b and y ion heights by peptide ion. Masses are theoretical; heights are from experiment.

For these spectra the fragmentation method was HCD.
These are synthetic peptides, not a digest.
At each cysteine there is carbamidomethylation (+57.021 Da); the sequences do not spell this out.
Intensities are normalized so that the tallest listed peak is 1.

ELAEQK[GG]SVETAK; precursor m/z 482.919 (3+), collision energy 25
147.113 ... 0.10 = y1;
218.150 ... 0.07 = y2;
243.134 ... 0.05 = b2;
274.158 ... 0.04 = y5(2+);
317.674 ... 0.04 = y6(2+);
319.198 ... 0.18 = y3;
438.743 ... 0.54 = y7(2+);
443.214 ... 0.03 = b4;
448.240 ... 0.55 = y4;
502.772 ... 0.19 = y8(2+);
547.309 ... 0.41 = y5;
567.293 ... 0.14 = y9(2+);
571.272 ... 0.08 = b5;
602.812 ... 0.68 = y10(2+);
634.341 ... 1.00 = y6;
659.354 ... 0.05 = y11(2+);
876.479 ... 0.05 = y7;
1004.537 ... 0.03 = y8

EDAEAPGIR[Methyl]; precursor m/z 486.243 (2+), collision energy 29
189.135 ... 0.14 = y1;
228.650 ... 0.12 = y4(2+);
245.077 ... 0.13 = b2;
264.169 ... 0.02 = y5(2+);
316.114 ... 0.08 = b3;
359.240 ... 0.05 = y3;
445.157 ... 0.03 = b4;
456.293 ... 1.00 = y4;
527.330 ... 0.49 = y5;
656.373 ... 0.19 = y6;
727.410 ... 0.19 = y7;
842.437 ... 0.03 = y8

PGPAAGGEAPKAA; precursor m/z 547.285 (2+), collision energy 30
155.081 ... 0.22 = b2;
161.092 ... 0.23 = y2;
252.134 ... 0.05 = b3;
289.187 ... 0.12 = y3;
323.171 ... 0.19 = b4;
386.240 ... 0.51 = y4;
394.208 ... 0.13 = b5;
451.230 ... 0.04 = b6;
457.277 ... 0.19 = y5;
467.243 ... 0.42 = b11(2+);
470.248 ... 0.20 = y11(2+);
498.759 ... 0.06 = y12(2+);
502.762 ... 0.66 = b12(2+);
508.251 ... 0.04 = b7;
586.320 ... 0.04 = y6;
637.294 ... 0.41 = b8;
643.341 ... 0.09 = y7;
700.362 ... 0.37 = y8;
708.331 ... 1.00 = b9;
771.400 ... 0.26 = y9;
805.384 ... 0.06 = b10;
842.437 ... 0.03 = y10;
933.479 ... 0.10 = b11;
939.489 ... 0.02 = y11;
996.511 ... 0.04 = y12

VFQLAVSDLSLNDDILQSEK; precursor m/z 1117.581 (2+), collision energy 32
147.113 ... 0.09 = y1;
247.144 ... 0.28 = b2;
363.187 ... 0.34 = y3;
375.203 ... 1.00 = b3;
488.287 ... 0.26 = b4;
491.246 ... 0.30 = y4;
559.324 ... 0.53 = b5;
604.330 ... 0.52 = y5;
658.392 ... 0.17 = b6;
717.414 ... 0.23 = y6;
832.441 ... 0.19 = y7;
947.468 ... 0.15 = y8;
1061.511 ... 0.40 = y9;
1174.595 ... 0.30 = y10;
1261.627 ... 0.53 = y11;
1374.711 ... 0.29 = y12;
1489.738 ... 0.18 = y13;
1576.770 ... 0.66 = y14;
1675.839 ... 0.27 = y15;
1746.876 ... 0.22 = y16

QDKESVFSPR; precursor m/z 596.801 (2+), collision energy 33
175.119 ... 0.16 = y1;
244.093 ... 0.06 = b2;
272.172 ... 0.20 = y2;
359.204 ... 0.28 = y3;
372.188 ... 0.01 = b3;
475.259 ... 0.21 = y8(2+);
501.230 ... 0.04 = b4;
506.272 ... 0.51 = y4;
532.772 ... 0.04 = y9(2+);
605.341 ... 0.30 = y5;
692.373 ... 1.00 = y6;
821.415 ... 0.75 = y7;
949.510 ... 0.34 = y8;
1064.537 ... 0.08 = y9

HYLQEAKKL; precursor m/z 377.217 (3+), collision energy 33
132.102 ... 0.07 = y1;
230.168 ... 0.09 = y4(2+);
260.197 ... 0.35 = y2;
271.640 ... 0.01 = b4(2+);
301.130 ... 1.00 = b2;
388.292 ... 0.12 = y3;
414.214 ... 0.36 = b3;
459.329 ... 0.11 = y4;
542.272 ... 0.15 = b4;
588.372 ... 0.05 = y5;
671.315 ... 0.07 = b5;
716.430 ... 0.07 = y6;
742.352 ... 0.03 = b6;
829.514 ... 0.01 = y7;
870.447 ... 0.01 = b7

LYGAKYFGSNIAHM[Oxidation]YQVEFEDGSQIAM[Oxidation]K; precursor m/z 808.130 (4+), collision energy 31
147.113 ... 0.23 = y1;
277.155 ... 0.20 = b2;
294.148 ... 0.33 = y2;
334.176 ... 0.16 = b3;
365.185 ... 0.53 = y3;
405.213 ... 0.07 = b4;
478.269 ... 0.29 = y4;
606.328 ... 0.17 = y5;
620.963 ... 0.05 = b16(3+);
693.360 ... 0.09 = y6;
696.372 ... 0.15 = b6;
750.381 ... 0.53 = y7;
785.380 ... 0.36 = b14(2+);
843.440 ... 0.23 = b7;
865.408 ... 0.74 = y8;
866.911 ... 0.40 = b15(2+);
875.397 ... 0.36 = b23(3+);
930.941 ... 1.00 = b16(2+);
980.475 ... 0.46 = b17(2+);
994.451 ... 0.34 = y9;
1044.996 ... 0.61 = b18(2+);
1101.536 ... 0.07 = b10;
1118.530 ... 0.16 = b19(2+);
1141.519 ... 0.30 = y10;
1285.658 ... 0.09 = b12

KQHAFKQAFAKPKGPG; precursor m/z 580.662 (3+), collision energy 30
173.092 ... 0.62 = y2;
230.114 ... 0.29 = y3;
257.161 ... 0.14 = b2;
370.714 ... 0.10 = b6(2+);
394.220 ... 0.10 = b3;
401.235 ... 0.10 = y8(2+);
434.743 ... 0.19 = b7(2+);
436.753 ... 0.10 = y9(2+);
455.261 ... 0.57 = y5;
465.257 ... 0.10 = b4;
470.262 ... 0.24 = b8(2+);
500.782 ... 0.10 = y10(2+);
543.796 ... 0.29 = b9(2+);
564.830 ... 0.10 = y11(2+);
579.314 ... 0.10 = b10(2+);
583.356 ... 0.24 = y6;
612.325 ... 0.19 = b5;
638.364 ... 0.14 = y12(2+);
643.362 ... 0.14 = b11(2+);
654.393 ... 0.29 = y7;
673.883 ... 0.29 = y13(2+);
740.420 ... 0.19 = b6;
742.412 ... 1.00 = y14(2+);
755.936 ... 0.14 = b13(2+);
801.462 ... 0.33 = y8;
806.441 ... 0.19 = y15(2+);
872.499 ... 0.38 = y9;
939.516 ... 0.05 = b8;
1000.557 ... 0.10 = y10

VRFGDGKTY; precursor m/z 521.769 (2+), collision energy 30
182.081 ... 0.24 = y1;
256.177 ... 0.08 = b2;
283.129 ... 0.62 = y2;
380.709 ... 0.14 = b7(2+);
403.245 ... 0.02 = b3;
431.233 ... 1.00 = b8(2+);
460.267 ... 0.03 = b4;
468.245 ... 0.09 = y4;
575.294 ... 0.45 = b5;
632.315 ... 0.24 = b6;
760.410 ... 0.96 = b7;
787.362 ... 0.03 = y7;
861.458 ... 0.05 = b8

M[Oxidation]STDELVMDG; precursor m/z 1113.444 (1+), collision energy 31
235.075 ... 0.49 = b2;
322.107 ... 0.07 = y3;
336.122 ... 0.08 = b3;
451.149 ... 0.71 = b4;
580.192 ... 1.00 = b5;
693.276 ... 0.63 = b6;
792.344 ... 0.31 = b7

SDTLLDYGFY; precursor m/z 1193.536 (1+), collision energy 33
182.081 ... 0.10 = y1;
203.066 ... 0.14 = b2;
304.114 ... 1.00 = b3;
329.150 ... 0.20 = y2;
386.171 ... 0.08 = y3;
417.198 ... 0.65 = b4;
530.282 ... 0.27 = b5;
549.234 ... 0.10 = y4;
645.309 ... 0.25 = b6;
808.372 ... 0.03 = b7;
865.394 ... 0.12 = b8

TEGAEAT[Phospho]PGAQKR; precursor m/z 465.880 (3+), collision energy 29
175.119 ... 0.14 = y1;
231.098 ... 0.50 = b2;
288.119 ... 0.10 = b3;
303.214 ... 0.05 = y2;
328.696 ... 0.57 = y6(2+);
431.272 ... 0.05 = y3;
454.721 ... 0.09 = y8(2+);
502.310 ... 0.08 = y4;
554.761 ... 0.07 = y10(2+);
559.236 ... 0.05 = b6;
559.331 ... 0.25 = y5;
583.272 ... 0.39 = y11(2+);
656.384 ... 1.00 = y6;
908.435 ... 0.05 = y8

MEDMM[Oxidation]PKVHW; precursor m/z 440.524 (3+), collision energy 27
205.097 ... 0.34 = y1;
261.090 ... 0.14 = b2;
333.690 ... 0.05 = y5(2+);
342.156 ... 0.18 = y2;
376.117 ... 0.13 = b3;
407.207 ... 0.15 = y6(2+);
441.224 ... 0.11 = y3;
472.728 ... 0.29 = y7(2+);
507.158 ... 0.02 = b4;
530.241 ... 0.66 = y8(2+);
558.238 ... 0.03 = b9(2+);
569.319 ... 0.02 = y4;
594.762 ... 1.00 = y9(2+);
666.372 ... 0.54 = y5;
813.408 ... 0.09 = y6;
944.448 ... 0.02 = y7;
978.409 ... 0.02 = b8